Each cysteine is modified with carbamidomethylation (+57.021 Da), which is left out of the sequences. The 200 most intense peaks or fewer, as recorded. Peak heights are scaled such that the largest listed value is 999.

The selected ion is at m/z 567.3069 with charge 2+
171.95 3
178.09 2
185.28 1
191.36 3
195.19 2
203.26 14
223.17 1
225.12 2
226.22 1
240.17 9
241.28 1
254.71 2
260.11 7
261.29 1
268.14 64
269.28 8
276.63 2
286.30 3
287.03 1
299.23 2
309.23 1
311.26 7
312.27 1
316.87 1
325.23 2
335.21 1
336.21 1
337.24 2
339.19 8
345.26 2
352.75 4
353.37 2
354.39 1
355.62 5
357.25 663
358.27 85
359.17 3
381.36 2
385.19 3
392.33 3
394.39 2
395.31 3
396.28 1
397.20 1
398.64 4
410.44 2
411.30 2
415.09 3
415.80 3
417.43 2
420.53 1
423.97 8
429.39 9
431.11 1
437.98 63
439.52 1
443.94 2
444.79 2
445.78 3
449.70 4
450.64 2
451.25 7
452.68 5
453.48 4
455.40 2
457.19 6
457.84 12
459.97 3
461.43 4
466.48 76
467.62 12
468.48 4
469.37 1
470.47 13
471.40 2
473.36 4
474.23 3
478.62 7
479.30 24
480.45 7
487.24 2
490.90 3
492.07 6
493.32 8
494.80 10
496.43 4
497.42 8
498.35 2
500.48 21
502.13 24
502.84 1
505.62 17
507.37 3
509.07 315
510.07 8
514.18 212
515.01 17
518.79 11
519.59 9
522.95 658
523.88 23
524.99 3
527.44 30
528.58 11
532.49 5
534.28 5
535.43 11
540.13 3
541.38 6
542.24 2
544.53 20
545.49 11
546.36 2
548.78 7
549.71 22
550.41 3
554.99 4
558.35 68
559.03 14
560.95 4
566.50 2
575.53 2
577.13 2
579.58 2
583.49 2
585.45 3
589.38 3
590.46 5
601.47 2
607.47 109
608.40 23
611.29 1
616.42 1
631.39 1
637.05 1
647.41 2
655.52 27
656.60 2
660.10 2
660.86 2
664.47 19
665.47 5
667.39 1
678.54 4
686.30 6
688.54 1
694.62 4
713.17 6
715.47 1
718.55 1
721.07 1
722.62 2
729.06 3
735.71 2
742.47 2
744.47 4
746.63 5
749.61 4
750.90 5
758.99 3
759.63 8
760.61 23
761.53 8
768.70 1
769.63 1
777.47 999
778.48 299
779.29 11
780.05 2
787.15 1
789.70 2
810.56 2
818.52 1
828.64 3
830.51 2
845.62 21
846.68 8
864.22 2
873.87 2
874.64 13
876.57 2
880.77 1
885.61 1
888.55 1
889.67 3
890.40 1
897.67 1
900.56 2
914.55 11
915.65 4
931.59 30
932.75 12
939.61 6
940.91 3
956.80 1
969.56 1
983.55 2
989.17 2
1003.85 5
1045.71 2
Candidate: GHNGLQGLPGLA
Reliability: 99%
Modifications: none
Chemical formula: C49H80N16O15
Explained intensity: 74%
Protein match: Alpha2 chain of type I collagen (COL1A2, A0A1S7J1Y9)
Location: 1024-1035
Taxon: Sus scrofa
Matched peaks: 777.47 is b8, 357.25 is y4, 522.95 is b11^2, 778.48 is b8+i, 514.18 is b11-H2O^2 or b11-NH3^2, 607.47 is b6, 358.27 is y4+i, 466.48 is b10^2, 558.35 is precursor-H2O^2, 437.98 is b9^2, 931.59 is b10, 527.44 is y6, 655.52 is y7, 479.30 is b5, 608.40 is b6+i, 760.61 is b8-NH3, 932.75 is b10+i, 528.58 is y6+i, 761.53 is b8-NH3+i, 480.45 is b5+i, 656.60 is y7+i

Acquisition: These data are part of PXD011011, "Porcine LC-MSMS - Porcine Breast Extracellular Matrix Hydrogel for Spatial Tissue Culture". Organism(s): Sus scrofa domesticus. The sample: material: decellularized breast fatty tissue extracellular matrix. Digest: trypsin. Run on LTQ Orbitrap Elite. Fragment masses are of low resolution, good to about 0.5 m/z.